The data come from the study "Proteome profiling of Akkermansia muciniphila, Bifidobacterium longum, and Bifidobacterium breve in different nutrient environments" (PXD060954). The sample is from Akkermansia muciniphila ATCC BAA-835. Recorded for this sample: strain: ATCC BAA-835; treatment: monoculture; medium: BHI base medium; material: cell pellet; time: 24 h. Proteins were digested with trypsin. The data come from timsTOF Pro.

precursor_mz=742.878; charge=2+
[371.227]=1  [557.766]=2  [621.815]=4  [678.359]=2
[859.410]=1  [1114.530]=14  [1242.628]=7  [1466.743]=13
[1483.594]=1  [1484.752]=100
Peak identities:
  859.410 y8
  1114.530 y11
  557.766 y11²⁺
  1242.628 y12
  621.815 y12²⁺
  678.359 y13²⁺
  371.227 b3
  1484.752 precursor
Best candidate: ELKPGTEAGMQAPR [0.90]
Calculated monoisotopic mass: 1483.7453 Da; Share of listed intensity explained: 90%; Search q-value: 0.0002; Specificity: one end was not made by the enzyme; Residues whose order the peaks leave open: P4-T6, E7-R14